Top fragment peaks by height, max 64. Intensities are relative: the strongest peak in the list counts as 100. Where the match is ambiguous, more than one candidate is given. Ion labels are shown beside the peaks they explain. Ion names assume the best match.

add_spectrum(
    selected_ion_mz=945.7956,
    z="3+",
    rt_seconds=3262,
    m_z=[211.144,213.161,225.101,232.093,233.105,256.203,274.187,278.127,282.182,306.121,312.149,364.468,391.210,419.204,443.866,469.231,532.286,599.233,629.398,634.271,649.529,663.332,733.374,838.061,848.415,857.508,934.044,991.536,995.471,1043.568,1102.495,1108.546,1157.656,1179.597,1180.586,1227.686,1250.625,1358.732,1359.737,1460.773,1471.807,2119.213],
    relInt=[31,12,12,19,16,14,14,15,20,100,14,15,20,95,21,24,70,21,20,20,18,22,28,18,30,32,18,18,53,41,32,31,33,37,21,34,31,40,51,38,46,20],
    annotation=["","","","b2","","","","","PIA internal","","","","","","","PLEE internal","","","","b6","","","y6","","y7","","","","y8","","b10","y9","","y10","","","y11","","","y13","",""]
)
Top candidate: (cam)-SSSLSDPLEEWSPIAAIFDTENLEK
Match confidence: 25%
Measured neutral mass: 2834.365 Da

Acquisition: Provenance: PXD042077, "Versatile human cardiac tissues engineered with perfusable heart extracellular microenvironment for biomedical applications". The analysed material came from Sus scrofa domesticus. Conditions of this sample: material: decellularized heart extracellular matrix hydrogel. The peptides come from proteins digested with trypsin. The spectra come from Q Exactive HF, and fragmentation was by HCD.